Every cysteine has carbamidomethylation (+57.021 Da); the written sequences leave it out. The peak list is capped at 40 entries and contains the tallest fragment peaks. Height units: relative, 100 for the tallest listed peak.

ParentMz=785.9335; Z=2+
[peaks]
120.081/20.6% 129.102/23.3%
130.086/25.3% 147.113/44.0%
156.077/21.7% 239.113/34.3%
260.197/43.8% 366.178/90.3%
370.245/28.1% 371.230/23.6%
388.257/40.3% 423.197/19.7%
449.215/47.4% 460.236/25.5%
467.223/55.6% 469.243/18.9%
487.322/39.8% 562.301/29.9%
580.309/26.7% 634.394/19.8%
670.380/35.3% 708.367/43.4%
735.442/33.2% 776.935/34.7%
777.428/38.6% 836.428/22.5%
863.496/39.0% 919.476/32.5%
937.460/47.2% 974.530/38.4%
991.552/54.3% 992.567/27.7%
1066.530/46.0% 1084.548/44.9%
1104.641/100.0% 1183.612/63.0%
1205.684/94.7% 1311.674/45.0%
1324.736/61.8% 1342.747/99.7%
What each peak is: y1 at 147.11; y2 at 260.20; y3 at 388.26; y4 at 487.32; y5 at 634.39; y6 at 735.44; y7 at 863.50; y8 at 991.55; y9 at 1104.64; y10 at 1205.68; y11 at 1342.75; b3 at 366.18; b4 at 467.22; b5 at 580.31; b6 at 708.37; b7 at 836.43; b8 at 937.46; b8^2+ at 469.24; b9 at 1084.55; b10 at 1183.61; b11 at 1311.67; y1-18 at 129.10; y1-17 at 130.09; y3-18 at 370.25; y3-17 at 371.23; y8-17 at 974.53; y11-18 at 1324.74; b4-18 at 449.22; b5-18 at 562.30; b8-18 at 919.48; b8-18^2+ at 460.24; b9-18 at 1066.53; precursor-18^2+ at 776.94; precursor-17^2+ at 777.43; internal HT at 239.11; imm F at 120.08
Interpretation: LDHTLQQTFVQIK
Estimated probability: 0.99
Monoisotopic mass: 1569.8515 Da
Mass error: +0.6 ppm
Explained intensity: 94%
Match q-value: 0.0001
Protein's organism: Trichoplusia ni
Stretches of unproven order: L1-D2

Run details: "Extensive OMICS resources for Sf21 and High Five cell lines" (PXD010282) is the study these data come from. Organisms in this study: Spodoptera frugiperda and Trichoplusia ni. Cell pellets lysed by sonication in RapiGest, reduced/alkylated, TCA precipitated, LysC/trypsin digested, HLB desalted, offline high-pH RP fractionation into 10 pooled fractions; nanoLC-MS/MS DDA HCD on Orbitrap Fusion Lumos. Protease used: trypsin. Fragment m/z values are singly charged equivalents where a charge could be assigned, and as recorded otherwise.